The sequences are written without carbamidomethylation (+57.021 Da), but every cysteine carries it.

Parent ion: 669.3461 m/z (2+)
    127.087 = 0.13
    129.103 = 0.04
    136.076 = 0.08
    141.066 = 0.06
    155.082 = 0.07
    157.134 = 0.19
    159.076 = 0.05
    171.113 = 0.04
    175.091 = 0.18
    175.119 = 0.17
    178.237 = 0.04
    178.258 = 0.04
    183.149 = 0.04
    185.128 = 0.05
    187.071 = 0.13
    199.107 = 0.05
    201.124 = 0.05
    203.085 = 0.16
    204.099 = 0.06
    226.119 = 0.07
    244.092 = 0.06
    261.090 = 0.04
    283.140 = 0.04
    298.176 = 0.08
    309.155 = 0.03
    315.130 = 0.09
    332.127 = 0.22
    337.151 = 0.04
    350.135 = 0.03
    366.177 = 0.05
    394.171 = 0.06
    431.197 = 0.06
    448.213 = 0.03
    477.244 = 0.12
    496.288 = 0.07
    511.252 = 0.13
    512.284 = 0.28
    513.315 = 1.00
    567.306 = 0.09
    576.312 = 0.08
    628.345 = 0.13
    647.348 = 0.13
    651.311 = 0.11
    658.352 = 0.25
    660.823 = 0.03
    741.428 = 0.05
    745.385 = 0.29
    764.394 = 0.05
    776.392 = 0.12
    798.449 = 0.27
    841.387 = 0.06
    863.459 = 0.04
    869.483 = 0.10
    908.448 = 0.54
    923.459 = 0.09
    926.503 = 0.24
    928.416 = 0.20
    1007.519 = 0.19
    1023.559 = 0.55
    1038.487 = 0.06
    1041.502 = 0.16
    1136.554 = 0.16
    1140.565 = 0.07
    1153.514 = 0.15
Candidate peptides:
  ADQPGAGLDPLQR - 0.99
Modified residues: none | Elemental formula: C56H92N18O20 | Monoisotopic mass: 1336.6735 Da | Intensity explained: 47% | Bonds covered: 9 of 12 | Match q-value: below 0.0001 | Observed mass: 1336.678 Da | Residues whose order the peaks leave open: A1-D2, P10-Q12
Peaks accounted for: 127.09 int(PG-CO), 155.08 int(PG), 159.08 a2, 171.11 int(GL), 175.12 y1, 187.07 b2, 226.12 int(QP), 244.09 int(DQ), 283.14 int(QPG), 315.13 b3, 394.17 b4-H2O, 496.29 y4-NH3, 511.25 int(PGAGLD), 512.28 y10^2, 513.32 y4, 567.31 y11-H2O^2, 576.31 y11^2, 628.35 y5, 741.43 y6, 798.45 y7, 869.48 y8, 926.50 y9, 1023.56 y10

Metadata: Source organism: Moorella thermoacetica ATCC 39073. Sample details: strain: ATCC 39073. Digestion: trypsin. MS2 spectra: HCD, acquired on Orbitrap Fusion Lumos.